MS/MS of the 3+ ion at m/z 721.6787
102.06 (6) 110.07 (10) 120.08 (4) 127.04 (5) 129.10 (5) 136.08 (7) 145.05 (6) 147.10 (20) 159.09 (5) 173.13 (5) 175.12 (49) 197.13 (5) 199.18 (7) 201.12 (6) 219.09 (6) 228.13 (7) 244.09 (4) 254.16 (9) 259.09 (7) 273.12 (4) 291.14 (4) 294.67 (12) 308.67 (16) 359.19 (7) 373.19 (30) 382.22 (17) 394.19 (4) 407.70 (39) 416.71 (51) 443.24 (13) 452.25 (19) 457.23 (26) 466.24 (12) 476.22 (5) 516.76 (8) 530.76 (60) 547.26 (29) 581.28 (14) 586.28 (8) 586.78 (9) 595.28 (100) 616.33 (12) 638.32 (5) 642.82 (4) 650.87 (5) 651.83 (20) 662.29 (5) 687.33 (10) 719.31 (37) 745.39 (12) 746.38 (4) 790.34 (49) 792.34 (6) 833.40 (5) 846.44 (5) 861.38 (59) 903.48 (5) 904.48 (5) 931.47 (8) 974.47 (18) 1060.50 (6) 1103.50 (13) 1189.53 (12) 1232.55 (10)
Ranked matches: {"RPQPHESVEELAAGDAWDR": 0.99}
Calculated mass: 2162.0141 Da
Precursor mass error: +0.1 ppm
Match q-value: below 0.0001
Protein match: Uncharacterized protein (CHLRE_04g224250v5, A0A2K3DUG8)
Residues: 577-595
Taxon: Chlamydomonas reinhardtii
Ion assignments: 102.06 imm(E), 110.07 imm(H), 159.09 imm(W), 175.12 y1, 244.09 int AGD, 254.16 b2, 259.09 int EE, 273.12 y2-NH3, 308.67 b5++, 373.19 b6++, 382.22 b3, 407.70 b7-H2O++, 416.71 b7++, 457.23 b8-H2O++, 466.24 b8++, 476.22 y3, 530.76 b9++, 547.26 y4, 586.28 b10-H2O++, 586.78 b10-NH3++, 595.28 b10++, 616.33 b5, 642.82 b11-H2O++, 651.83 b11++, 662.29 y5, 687.33 b12++, 719.31 y6, 790.34 y7, 861.38 y8, 903.48 a8, 904.48 a8 M+1, 931.47 b8, 974.47 y9, 1060.50 b9, 1103.50 y10, 1232.55 y11

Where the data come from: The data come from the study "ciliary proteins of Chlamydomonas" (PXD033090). The sample material stems from Chlamydomonas reinhardtii. Experimental condition: strain: 21gr (CC-1690, mt+); genotype: wild type; material: cilia. Protease for the digest: trypsin. Instrument: Q Exactive HF, HCD.